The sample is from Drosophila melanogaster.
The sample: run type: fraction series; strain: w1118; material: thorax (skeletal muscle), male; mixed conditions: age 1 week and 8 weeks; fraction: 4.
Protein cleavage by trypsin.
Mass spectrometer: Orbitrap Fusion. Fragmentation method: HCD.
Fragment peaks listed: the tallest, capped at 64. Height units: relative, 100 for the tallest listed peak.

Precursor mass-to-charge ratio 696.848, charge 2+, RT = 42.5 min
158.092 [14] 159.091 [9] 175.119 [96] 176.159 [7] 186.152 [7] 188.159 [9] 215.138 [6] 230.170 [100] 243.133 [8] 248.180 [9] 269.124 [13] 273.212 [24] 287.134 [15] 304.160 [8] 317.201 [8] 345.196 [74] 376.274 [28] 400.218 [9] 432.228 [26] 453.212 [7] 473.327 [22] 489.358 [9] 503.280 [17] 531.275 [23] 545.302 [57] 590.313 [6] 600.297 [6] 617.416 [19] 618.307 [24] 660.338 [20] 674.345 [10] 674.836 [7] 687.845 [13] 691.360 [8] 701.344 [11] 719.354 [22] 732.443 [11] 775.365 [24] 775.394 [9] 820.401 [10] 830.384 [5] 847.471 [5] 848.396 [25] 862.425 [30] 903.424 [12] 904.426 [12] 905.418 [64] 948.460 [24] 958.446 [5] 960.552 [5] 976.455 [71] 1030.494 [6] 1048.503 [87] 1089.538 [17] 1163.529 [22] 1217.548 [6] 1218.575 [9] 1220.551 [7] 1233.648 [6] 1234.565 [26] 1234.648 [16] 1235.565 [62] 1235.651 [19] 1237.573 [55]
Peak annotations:
- 230.170: whole tag
- 175.119: y1
- 1048.503: y9
- 345.196: b1
- 976.455: b7
- 905.418: b6
- 545.302: y5
- 862.425: y8
- 848.396: b5
- 618.307: b3
- 948.460: a7
- 531.275: b2
- 719.354: b4
- 503.280: a2
- 1089.538: b8
- 287.134: y2-NH3
- 158.092: y1-NH3
- 687.845: p-H2O++
- 701.344: b4-H2O
- 820.401: a5
- 674.345: y6
- 1218.575: b9
- 775.394: y7
- 400.218: y3-NH3
- 159.091: immonium W
- 691.360: a4
- 304.160: y2
- 317.201: a1
- 243.133: int LE
- 1030.494: y9-H2O
- 600.297: b3-H2O
- 590.313: a3
- 215.138: int LE-CO
- 830.384: b5-H2O
- 958.446: b7-H2O
Peptide matches:
1. (tmt)-DWSTEGALER	99%
Mods: a TMT 6/10/11-plex tag on the N-terminus | Calculated monoisotopic mass: 1391.6884 Da | Cleavages seen: 9 of 9 | Organism: Drosophila melanogaster | Measured neutral mass: 1391.681 Da | Order not fixed by the main ion series: none